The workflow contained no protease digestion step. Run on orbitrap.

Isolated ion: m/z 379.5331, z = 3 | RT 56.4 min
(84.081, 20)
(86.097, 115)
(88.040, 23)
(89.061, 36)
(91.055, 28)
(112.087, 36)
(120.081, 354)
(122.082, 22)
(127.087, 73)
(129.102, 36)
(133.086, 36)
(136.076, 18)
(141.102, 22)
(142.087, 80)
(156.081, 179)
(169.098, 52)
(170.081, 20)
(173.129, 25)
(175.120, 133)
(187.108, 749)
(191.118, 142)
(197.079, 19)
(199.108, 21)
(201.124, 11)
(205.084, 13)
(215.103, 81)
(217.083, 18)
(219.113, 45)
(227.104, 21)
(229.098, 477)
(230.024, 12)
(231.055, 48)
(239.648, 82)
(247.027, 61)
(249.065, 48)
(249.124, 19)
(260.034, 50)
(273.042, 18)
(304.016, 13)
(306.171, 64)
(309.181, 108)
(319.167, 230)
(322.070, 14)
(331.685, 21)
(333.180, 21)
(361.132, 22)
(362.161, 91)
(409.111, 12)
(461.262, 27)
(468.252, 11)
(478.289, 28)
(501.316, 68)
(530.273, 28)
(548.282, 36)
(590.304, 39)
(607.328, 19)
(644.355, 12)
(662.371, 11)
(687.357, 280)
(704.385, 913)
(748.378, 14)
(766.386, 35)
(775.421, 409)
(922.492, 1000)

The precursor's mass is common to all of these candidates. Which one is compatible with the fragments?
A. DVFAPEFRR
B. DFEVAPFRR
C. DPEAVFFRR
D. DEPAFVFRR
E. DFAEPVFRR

DVFAPEFRR, labeled A. The counts of b and y ions that match are 8 for A, 3 for B, 3 for C, 3 for D and 3 for E.

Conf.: 99%
Fragment matches: 175.120 is y1; 478.289 is y3; 239.648 is y3(2+); 607.328 is y4; 704.385 is y5; 775.421 is y6; 922.492 is y7; 215.103 is b2; 461.262 is y3-17; 590.304 is y4-17; 687.357 is y5-17; 88.040 is a1; 187.108 is a2; 141.102 is int AP-28; 169.098 is int AP; 191.118 is int FA-28; 199.108 is int PE-28; 219.113 is int FA; 227.104 is int PE; 530.273 is int PEFR; 112.087 is immonium R-17; 120.081 is immonium F